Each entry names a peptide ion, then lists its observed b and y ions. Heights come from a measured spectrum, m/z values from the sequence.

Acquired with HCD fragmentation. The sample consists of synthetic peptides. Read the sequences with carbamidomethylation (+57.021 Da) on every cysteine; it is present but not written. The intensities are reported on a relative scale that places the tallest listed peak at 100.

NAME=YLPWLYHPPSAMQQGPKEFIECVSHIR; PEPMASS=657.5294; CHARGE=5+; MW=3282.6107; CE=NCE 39
                      m/z    Relative intensity [%]                assignment
                  175.119                        70                        y1
                  213.135                         6                      y3²⁺
                  256.651                        13                      y4²⁺
                  277.155                        27                        b2
                  288.203                        30                        y2
                  425.262                        29                        y3
                  512.294                       100                        y4
                  560.287                        21                        b4
                  611.362                        39                        y5
                  645.319                         4                     y10²⁺
                  673.371                         7                        b5
                  709.366                         7                     y11²⁺
                  738.698                         5                     y19³⁺
                  757.893                         7                     y12²⁺
                  771.049                         9                     y20³⁺
                  771.393                        55                        y6
                  786.404                        16                     y13²⁺
                  900.436                        45                        y7
                 1013.520                        17                        y8
                 1015.501                        10                     y17²⁺
                 1107.543                        13                     y19²⁺
                 1156.070                        11                     y20²⁺
                 1160.588                        17                        y9
                 1289.631                        14                       y10
                 1514.778                         6                       y12
                 1571.800                         7                       y13

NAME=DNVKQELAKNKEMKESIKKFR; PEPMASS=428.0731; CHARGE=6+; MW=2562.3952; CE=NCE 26
                      m/z    Relative intensity [%]                assignment
                  175.119                        41                        y1
                  225.645                        33                      y3²⁺
                  230.077                        62                        b2
                  322.187                        29                        y2
                  329.146                        14                        b3
                  389.562                        66                      y9³⁺
                  389.750                        16                      y6²⁺
                  450.282                        48                        y3
                  454.272                        28                      y7²⁺
                  457.241                        16                        b4
                  475.275                        29                     y11³⁺
                  513.289                        59                     y12³⁺
                  518.319                        20                      y8²⁺
                  555.987                        45                     y13³⁺
                  579.666                       100                     y14³⁺
                  583.839                        32                      y9²⁺
                  617.361                        20                     y15³⁺
                  648.361                        31                     y10²⁺
                  660.375                        26                     y16³⁺

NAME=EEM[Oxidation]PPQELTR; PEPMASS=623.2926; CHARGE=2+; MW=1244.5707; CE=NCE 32
                      m/z    Relative intensity [%]                assignment
                  175.119                         4                        y1
                  259.092                         7                        b2
                  276.167                         4                        y2
                  323.680                         1                      y5²⁺
                  372.206                        14                      y6²⁺
                  389.251                         6                        y3
                  406.128                         6                        b3
                  420.732                        54                      y7²⁺
                  494.250                         4                      y8²⁺
                  518.293                         6                        y4
                  646.352                         5                        y5
                  743.405                        33                        y6
                  840.457                       100                        y7
                  987.493                         3                        y8

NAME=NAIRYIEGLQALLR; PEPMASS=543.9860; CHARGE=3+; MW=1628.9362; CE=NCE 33
                      m/z    Relative intensity [%]                assignment
                  175.119                        21                        y1
                  186.087                        17                        b2
                  201.147                         2                      y3²⁺
                  228.140                         1                      b4²⁺
                  236.666                         1                      y4²⁺
                  288.203                        18                        y2
                  299.171                         9                        b3
                  300.695                         4                      y5²⁺
                  309.672                         3                      b5²⁺
                  357.237                         1                      y6²⁺
                  366.214                         1                      b6²⁺
                  401.287                        29                        y3
                  430.735                         3                      b7²⁺
                  455.272                         7                        b4
                  459.246                         6                      b8²⁺
                  472.324                        89                        y4
                  515.788                         2                      b9²⁺
                  579.817                         1                     b10²⁺
                  600.383                       100                        y5
                  615.336                         2                     b11²⁺
                  618.336                        15                        b5
                  666.393                        17                     y11²⁺
                  713.467                         8                        y6
                  722.935                        65                     y12²⁺
                  731.420                        15                        b6
                  758.454                        16                     y13²⁺
                  770.488                        35                        y7
                  860.462                        21                        b7
                  899.531                        21                        y8
                  917.484                        69                        b8
                 1030.568                        20                        b9
                 1158.627                         2                       b10
                 1175.678                         2                       y10
                 1229.664                         1                       b11